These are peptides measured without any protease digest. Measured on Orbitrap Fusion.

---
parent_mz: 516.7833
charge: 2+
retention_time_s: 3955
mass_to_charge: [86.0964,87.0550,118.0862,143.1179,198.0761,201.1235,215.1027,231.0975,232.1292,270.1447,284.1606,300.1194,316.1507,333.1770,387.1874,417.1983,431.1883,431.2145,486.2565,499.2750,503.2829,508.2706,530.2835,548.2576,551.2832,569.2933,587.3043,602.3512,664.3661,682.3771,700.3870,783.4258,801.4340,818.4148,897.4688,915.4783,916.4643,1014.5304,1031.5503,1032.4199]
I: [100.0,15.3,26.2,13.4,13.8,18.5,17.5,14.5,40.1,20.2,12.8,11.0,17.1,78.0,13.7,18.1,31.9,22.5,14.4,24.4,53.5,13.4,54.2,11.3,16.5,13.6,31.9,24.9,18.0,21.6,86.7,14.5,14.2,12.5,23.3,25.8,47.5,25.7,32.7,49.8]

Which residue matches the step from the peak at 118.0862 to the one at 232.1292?
With a residue mass of 114.0429, asparagine (N) matches the gap of 114.0430.

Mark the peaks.
m/z 86.0964: immonium L/I
m/z 87.0550: immonium N
m/z 118.0862: y1
m/z 201.1235: b2
m/z 215.1027: y2-NH3
m/z 231.0975: int. TE
m/z 232.1292: y2
m/z 284.1606: b3-H2O
m/z 316.1507: y3-NH3
m/z 333.1770: y3
m/z 387.1874: int. TEVG
m/z 417.1983: int. STEV
m/z 431.2145: b4
m/z 486.2565: y5-NH3
m/z 503.2829: y5
m/z 508.2706: prec-NH3 2+
m/z 530.2835: b5
m/z 569.2933: b6-H2O
m/z 587.3043: b6
m/z 602.3512: y6
m/z 682.3771: b7-H2O
m/z 700.3870: b7
m/z 783.4258: b8-H2O
m/z 801.4340: b8
m/z 897.4688: b9-H2O
m/z 915.4783: b9

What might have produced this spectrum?
ISTEVGITNV
Confidence: 0.99

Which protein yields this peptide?
Dolichyl-diphosphooligosaccharide--protein glycosyltransferase subunit 2 (RPN2, P04844), residues 369 to 378.

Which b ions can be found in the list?
b2, b4, b5, b6, b7, b8 and b9.

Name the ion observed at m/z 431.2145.
That's b4 at m/z 431.2145, in other words the first 4 residues (ISTE), charge 1+.

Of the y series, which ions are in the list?
y1, y2, y3, y5 and y6.